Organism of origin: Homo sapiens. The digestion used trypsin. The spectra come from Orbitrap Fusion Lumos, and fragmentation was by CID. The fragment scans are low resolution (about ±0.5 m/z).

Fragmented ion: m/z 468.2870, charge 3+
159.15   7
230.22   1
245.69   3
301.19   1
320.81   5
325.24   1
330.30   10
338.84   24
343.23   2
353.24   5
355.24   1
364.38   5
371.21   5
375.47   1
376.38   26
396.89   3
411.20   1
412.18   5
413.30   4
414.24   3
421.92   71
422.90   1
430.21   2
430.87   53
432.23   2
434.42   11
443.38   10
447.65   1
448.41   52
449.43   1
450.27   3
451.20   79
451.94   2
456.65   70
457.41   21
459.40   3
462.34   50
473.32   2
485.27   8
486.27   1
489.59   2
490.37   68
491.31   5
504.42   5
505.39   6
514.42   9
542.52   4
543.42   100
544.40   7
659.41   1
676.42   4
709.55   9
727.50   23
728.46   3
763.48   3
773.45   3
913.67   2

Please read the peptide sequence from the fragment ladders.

The neutral mass of the precursor (m/z 468.2870, 3+) is 1401.839 Da.

y series from the C-terminal end, starting value H2O + H+ (19.018):
y1 376.38: +357.36 = K(+229.16)
y2 490.37: +113.99 = N
y3 676.42: +186.05 = W
y4 763.48: +87.06 = S
How far from the last y ion to MH+? 639.37 = an unread stretch

b series, N-terminal end first, starting from the mass of a proton (1.007):
b2 430.21: +429.20 = maybe A + E, or L/I + S, or T + V, after taking off the terminal +229.16; order not shown
b3 543.42: +113.21 = L/I
b5 727.50: +184.08 = maybe A + L/I, or P + S; order not shown
b6 913.67: +186.17 = W
Whole peptide (MH+, less water) minus the last b ion: 471.17 = maybe K(+229.16) + N; order not shown

b 543.42 plus y 763.48 differs from the neutral mass plus two protons by 96.95 = P

That gives <429.20>LPSWNK(+229.16); these steps do not settle the rest. Read L as L or I.

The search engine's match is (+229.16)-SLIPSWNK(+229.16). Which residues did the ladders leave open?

429.20 Da is (+229.16)-SL, whose residues add up to 429.279.
Its calculated mass is 1401.839 Da, and the precursor gives 1401.839.

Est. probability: 99%
Fragment annotation: 159.15 (imm W), 245.69 (y2++), 320.81 (b4++), 338.84 (y3++), 364.38 (b5++), 376.38 (y1), 421.92 (y5-H2O++), 430.21 (b2), 430.87 (y5++), 448.41 (b6-H2O++), 462.34 (precursor-H2O+++), 490.37 (y2), 491.31 (y2 isotope), 505.39 (b7-H2O++), 514.42 (b7++), 543.42 (b3), 544.40 (b3 isotope), 676.42 (y3), 709.55 (b5-H2O), 727.50 (b5), 728.46 (b5 isotope), 763.48 (y4), 913.67 (b6)